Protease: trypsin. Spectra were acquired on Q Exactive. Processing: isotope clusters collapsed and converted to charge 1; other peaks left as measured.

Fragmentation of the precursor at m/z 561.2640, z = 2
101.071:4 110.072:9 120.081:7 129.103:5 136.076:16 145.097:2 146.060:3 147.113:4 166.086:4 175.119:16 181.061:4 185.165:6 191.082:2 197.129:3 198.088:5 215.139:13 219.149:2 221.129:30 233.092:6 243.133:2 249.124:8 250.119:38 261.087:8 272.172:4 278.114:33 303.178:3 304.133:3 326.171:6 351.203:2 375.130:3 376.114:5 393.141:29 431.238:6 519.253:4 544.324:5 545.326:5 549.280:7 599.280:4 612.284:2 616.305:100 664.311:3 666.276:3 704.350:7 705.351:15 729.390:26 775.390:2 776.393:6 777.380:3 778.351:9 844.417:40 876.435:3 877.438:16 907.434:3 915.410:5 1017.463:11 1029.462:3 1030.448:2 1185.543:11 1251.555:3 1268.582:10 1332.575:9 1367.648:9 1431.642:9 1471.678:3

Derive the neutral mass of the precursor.
Computed: 1120.513 Da. Method: (m/z − 1.00728) × 2.

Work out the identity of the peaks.
ion	m/z
y1 +R	175.119
y4 +TQD	519.253
y5 +P	616.305
y6 +I	729.390
y7 +D	844.417
b2 +NY	278.114
b3 +D	393.141
y5-NH3	599.280
b2-NH3	261.087
b3-H2O	375.130
b3-NH3	376.114
a2	250.119
internal DIP	326.171
Q immonium	101.071
Y immonium	136.076

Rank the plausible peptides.
NYDIPTQDR [99%]

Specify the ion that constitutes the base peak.
m/z 616.305 is assigned as y5, that is, the last 5 residues (PTQDR), charge 1+.